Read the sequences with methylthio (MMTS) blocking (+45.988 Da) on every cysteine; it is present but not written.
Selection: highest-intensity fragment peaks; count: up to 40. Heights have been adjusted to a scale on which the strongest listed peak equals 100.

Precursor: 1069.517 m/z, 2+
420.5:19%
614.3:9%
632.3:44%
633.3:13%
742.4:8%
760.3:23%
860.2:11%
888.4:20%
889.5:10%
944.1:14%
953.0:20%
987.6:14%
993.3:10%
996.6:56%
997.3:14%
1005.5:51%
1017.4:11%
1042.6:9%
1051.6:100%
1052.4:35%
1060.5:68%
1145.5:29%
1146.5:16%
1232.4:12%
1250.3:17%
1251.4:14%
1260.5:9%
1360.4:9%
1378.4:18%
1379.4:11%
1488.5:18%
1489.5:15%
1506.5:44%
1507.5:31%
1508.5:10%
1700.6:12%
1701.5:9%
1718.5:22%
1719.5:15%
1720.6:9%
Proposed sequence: EFTLEEEDKEKKPDWSK
ID confidence: 99%
Monoisotopic mass: 2137.0215 Da
Matched intensity: 69%
Bonds covered: 9 of 16
Taxon: Bemisia tabaci
Observed mass: 2137.019 Da
Labelled peaks:
- y(5)-H2O, 614.3
- y(5), 632.3
- y(5) isotope, 633.3
- y(6)-H2O, 742.4
- y(6), 760.3
- b(7)-H2O, 860.2
- y(7), 888.4
- y(7) isotope, 889.5
- b(15)++, 953.0
- b(8), 993.3
- b(16)++, 996.6
- y(8), 1017.4
- precursor-H2O++, 1060.5
- y(9), 1145.5
- y(9) isotope, 1146.5
- b(10)-H2O, 1232.4
- b(10), 1250.3
- b(10) isotope, 1251.4
- y(10), 1260.5
- b(11)-H2O, 1360.4
- b(11), 1378.4
- b(11) isotope, 1379.4
- b(12)-H2O, 1488.5
- b(12)-H2O isotope, 1489.5
- b(12), 1506.5
- b(12) isotope, 1507.5
- b(14)-H2O, 1700.6
- b(14)-H2O isotope, 1701.5
- b(14), 1718.5
- b(14) isotope, 1719.5

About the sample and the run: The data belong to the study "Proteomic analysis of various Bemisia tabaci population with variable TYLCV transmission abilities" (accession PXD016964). The origin of the sample is Bemisia tabaci. Recorded for this sample: material: whole adult insects; medium: cotton seedlings. Protease used: trypsin. Instrument | LTQ Orbitrap Velos. Fragment m/z values are accurate only to about 0.5.